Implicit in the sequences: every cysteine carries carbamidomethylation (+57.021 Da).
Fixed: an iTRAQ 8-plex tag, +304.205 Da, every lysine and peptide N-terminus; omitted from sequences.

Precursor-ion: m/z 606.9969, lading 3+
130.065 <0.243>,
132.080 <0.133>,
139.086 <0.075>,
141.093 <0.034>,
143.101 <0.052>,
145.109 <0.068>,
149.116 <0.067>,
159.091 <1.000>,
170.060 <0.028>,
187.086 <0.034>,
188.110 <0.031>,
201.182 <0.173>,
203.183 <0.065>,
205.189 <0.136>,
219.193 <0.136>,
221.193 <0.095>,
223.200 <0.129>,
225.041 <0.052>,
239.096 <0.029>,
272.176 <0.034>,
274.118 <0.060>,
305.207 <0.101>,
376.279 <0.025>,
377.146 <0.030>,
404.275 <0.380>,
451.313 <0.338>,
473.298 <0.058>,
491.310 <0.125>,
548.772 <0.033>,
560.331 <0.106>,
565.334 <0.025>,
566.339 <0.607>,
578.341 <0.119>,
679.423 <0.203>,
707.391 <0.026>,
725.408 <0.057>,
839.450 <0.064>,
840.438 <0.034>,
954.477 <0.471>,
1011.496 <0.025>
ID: VSSFNDWIDK
Confidence: 99%
Elemental formula: C69[13C]14H127N19[15N]2O24 | Monoisotopic mass: 1817.9773 Da | Precursor error: -4.6 ppm | Share of listed intensity explained: 66% | Bonds covered: 9 of 9 | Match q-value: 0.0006 | Protein: Pancreatic elastase (Ela2, B2ZA47) | Protein's organism: Ctenopharyngodon idella | Stretches of unproven order: none
Explained peaks:
130.065 <0.243> <unknown>,
132.080 <0.133> <unknown>,
139.086 <0.075> <unknown>,
141.093 <0.034> <unknown>,
143.101 <0.052> <unknown>,
145.109 <0.068> <unknown>,
149.116 <0.067> <unknown>,
159.091 <1.000> <imm W>,
170.060 <0.028> <unknown>,
187.086 <0.034> <unknown>,
188.110 <0.031> <unknown>,
201.182 <0.173> <unknown>,
203.183 <0.065> <unknown>,
205.189 <0.136> <unknown>,
219.193 <0.136> <unknown>,
221.193 <0.095> <unknown>,
223.200 <0.129> <unknown>,
225.041 <0.052> <unknown>,
239.096 <0.029> <unknown>,
272.176 <0.034> <unknown>,
274.118 <0.060> <unknown>,
305.207 <0.101> <unknown>,
376.279 <0.025> <a1>,
377.146 <0.030> <int(FND)>,
404.275 <0.380> <b1>,
451.313 <0.338> <y1>,
473.298 <0.058> <b2-H2O>,
491.310 <0.125> <b2>,
548.772 <0.033> <unknown>,
560.331 <0.106> <b3-H2O>,
565.334 <0.025> <unknown>,
566.339 <0.607> <y2>,
578.341 <0.119> <b3>,
679.423 <0.203> <y3>,
707.391 <0.026> <b4-H2O>,
725.408 <0.057> <b4>,
839.450 <0.064> <b5>,
840.438 <0.034> <unknown>,
954.477 <0.471> <b6>,
1011.496 <0.025> <unknown>

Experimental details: The sample was digested using trypsin. The measurements were made on Q Exactive.